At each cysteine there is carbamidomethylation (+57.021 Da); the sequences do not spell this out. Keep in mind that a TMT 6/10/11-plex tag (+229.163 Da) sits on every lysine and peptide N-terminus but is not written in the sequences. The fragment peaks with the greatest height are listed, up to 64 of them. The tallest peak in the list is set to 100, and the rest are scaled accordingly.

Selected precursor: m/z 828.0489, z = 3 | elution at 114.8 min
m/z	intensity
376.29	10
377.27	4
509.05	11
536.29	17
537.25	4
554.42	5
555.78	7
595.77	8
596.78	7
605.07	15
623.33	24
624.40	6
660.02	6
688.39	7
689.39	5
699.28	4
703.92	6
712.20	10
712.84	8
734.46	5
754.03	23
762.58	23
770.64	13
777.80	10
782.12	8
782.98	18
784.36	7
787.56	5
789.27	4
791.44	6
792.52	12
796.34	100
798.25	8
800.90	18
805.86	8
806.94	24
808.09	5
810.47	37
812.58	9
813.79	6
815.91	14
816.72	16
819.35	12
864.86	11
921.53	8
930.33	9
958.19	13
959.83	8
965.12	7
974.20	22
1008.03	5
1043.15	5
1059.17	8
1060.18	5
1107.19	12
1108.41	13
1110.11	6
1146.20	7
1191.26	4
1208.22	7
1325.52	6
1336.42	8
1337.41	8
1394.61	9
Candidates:
1. GLWM[+15.9949]DCVTQSTGM[+15.9949]MSCK (confidence 80%)
2. GLWM[+15.9949]DCVTQSTGMM[+15.9949]SCK (confidence 15%)
Interpreted peaks (best match):
y1	376.29
y2	536.29
y2 M+1	537.25
b8-H2O(2+)	595.77
b8(2+) or y3-H2O	605.07
y3	623.33
y3 M+1	624.40
y10(2+)	688.39
b10(2+)	712.20
b11-H2O(2+) or y4	754.03
b11(2+)	762.58
b12(2+)	791.44
b13(2+)	864.86
b14(2+)	930.33
y6	958.19
b15(2+)	974.20
y7	1059.17
y7 M+1	1060.18
b9	1336.42
b9 M+1	1337.41

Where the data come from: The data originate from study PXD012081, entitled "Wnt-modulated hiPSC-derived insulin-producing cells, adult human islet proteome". Sample organism: Homo sapiens. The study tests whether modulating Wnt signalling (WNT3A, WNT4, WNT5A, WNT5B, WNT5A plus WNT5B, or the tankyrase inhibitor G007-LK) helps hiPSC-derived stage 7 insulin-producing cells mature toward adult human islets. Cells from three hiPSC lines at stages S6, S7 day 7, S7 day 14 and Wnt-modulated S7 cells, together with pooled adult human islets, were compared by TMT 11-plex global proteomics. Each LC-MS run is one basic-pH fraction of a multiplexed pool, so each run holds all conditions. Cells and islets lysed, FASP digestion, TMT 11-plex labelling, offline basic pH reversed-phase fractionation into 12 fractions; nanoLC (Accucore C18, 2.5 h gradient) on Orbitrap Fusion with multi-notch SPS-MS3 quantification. enzyme=trypsin. Spectra from Orbitrap Fusion, fragmentation method CID. The fragment scans are low resolution (about ±0.5 m/z).